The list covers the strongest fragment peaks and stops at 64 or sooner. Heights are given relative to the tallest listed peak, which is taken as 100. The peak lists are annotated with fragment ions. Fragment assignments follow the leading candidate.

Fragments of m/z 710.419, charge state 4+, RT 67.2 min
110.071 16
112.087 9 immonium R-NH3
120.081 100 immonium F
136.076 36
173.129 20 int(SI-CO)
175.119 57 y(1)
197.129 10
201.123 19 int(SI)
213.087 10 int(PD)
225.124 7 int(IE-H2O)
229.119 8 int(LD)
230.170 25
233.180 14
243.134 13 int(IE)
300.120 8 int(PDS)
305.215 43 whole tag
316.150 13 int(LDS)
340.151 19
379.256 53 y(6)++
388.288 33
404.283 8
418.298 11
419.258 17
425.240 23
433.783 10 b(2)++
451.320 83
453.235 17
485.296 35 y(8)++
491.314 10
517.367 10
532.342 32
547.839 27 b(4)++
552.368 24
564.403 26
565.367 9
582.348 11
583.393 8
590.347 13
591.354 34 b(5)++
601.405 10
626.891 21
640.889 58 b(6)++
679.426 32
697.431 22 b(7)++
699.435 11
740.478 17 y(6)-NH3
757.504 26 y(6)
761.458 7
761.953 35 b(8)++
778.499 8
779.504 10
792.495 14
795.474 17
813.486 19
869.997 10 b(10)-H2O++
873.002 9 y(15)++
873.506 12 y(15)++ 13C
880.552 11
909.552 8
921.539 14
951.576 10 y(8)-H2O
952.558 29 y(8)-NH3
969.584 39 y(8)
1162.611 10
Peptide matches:
- [TMTpro]-EK[TMTpro]LDSVIEFSIPDSLLIRR (high, 99%)
Intensity explained: 53% | Bond coverage: 9 of 18 | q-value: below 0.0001 | From protein: Adenylate kinase 2, mitochondrial (AK2, P54819) | Residues: 120-138 | Organism: Homo sapiens | Observed mass: 2837.647 Da | Residues the ladder does not order: E1-K2, L3-D4, F9-I11, P12-D13, S14-R18

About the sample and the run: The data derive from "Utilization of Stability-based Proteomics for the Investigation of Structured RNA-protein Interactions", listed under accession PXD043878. Biological source: Homo sapiens. Conditions of this sample: strain: LNCaP; material: nuclear lysate. Digestion was done with trypsin. Mass spectrometer Orbitrap Exploris 480, fragmentation HCD.